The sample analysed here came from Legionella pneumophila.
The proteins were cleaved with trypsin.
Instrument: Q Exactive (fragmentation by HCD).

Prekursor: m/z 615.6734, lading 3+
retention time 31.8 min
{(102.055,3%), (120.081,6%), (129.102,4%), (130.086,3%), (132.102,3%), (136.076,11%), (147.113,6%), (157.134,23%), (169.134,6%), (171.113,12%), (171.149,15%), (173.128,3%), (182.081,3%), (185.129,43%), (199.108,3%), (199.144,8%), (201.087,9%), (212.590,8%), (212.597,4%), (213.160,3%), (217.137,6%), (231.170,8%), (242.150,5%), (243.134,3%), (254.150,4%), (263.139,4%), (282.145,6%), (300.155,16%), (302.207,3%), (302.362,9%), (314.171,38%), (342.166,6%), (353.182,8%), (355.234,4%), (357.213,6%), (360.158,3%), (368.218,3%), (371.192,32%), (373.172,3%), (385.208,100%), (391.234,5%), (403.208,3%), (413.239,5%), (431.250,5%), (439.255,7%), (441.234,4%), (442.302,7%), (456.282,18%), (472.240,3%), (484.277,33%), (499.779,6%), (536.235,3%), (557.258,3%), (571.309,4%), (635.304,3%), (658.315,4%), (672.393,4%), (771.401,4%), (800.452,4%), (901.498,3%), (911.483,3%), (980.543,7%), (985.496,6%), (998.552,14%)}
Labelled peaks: 171.149 (a2); 998.552 (y9); 136.076 (imm. Y); 199.144 (b2); 442.302 (y4); 980.543 (y9-H2O); 357.213 (b4); 147.113 (y1); 499.779 (y9^2+); 672.393 (y6); 129.102 (y1-H2O); 800.452 (y7); 571.309 (b6); 901.498 (y8); 173.128 (y3^2+); 472.240 (b5); 130.086 (y1-NH3); 102.055 (imm. E)
Assignment: VVASDVYIPTQTEPVVK, firm, 99%
PTMs: none
Monoisotopic mass: 1843.9931 Da
Error: +2.8 ppm
Matched intensity: 18%
Species: Legionella pneumophila
Stretches of unproven order: A3-S4, Y7-I8, T12-E13